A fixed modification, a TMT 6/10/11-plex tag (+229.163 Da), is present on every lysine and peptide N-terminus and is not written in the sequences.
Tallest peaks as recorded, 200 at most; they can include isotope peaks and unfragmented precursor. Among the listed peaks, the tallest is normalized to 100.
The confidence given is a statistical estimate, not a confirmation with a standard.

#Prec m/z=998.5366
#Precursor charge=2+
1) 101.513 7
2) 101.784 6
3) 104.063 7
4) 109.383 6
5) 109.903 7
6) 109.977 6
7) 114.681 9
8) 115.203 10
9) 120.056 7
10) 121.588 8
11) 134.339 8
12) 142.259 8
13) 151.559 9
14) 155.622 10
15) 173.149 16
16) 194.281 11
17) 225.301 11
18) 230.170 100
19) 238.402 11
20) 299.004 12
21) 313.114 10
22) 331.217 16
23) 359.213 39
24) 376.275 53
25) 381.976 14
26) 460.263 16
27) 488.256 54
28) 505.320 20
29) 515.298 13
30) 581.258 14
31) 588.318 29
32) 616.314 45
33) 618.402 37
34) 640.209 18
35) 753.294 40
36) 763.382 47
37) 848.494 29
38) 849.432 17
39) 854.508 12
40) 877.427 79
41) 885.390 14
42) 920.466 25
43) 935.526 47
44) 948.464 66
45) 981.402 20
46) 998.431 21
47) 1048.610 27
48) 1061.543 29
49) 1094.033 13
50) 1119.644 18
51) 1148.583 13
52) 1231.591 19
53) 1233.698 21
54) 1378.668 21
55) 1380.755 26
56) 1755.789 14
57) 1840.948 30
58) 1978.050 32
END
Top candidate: EEQFNALSTELEK, 99%
Theoretical neutral mass: 1995.0566 Da | Precursor mass error: +1.0 ppm | Cleavages seen: 11 of 12 | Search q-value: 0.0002 | Order not shown by the fragments: T9-E10
Fragment matches: y1 (376.275), y2 (505.320), y3 (618.402), y5 (848.494), y6 (935.526), y7 (1048.610), y8 (1119.644), y9 (1233.698), y10 (1380.755), b1 (359.213), b2 (488.256), b3 (616.314), b4 (763.382), b5 (877.427), b6 (948.464), b7 (1061.543), b8 (1148.583), b10 (1378.668), a1 (331.217), a2 (460.263), a3 (588.318), a5 (849.432), a6 (920.466), intact tag (230.170)

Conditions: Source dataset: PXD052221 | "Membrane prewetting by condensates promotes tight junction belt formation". The sample originates from Canis lupus familiaris. Experimental condition: strain: MDCK-II. enzyme=trypsin. The mass spectrometer used for acquisition was Orbitrap Fusion Lumos.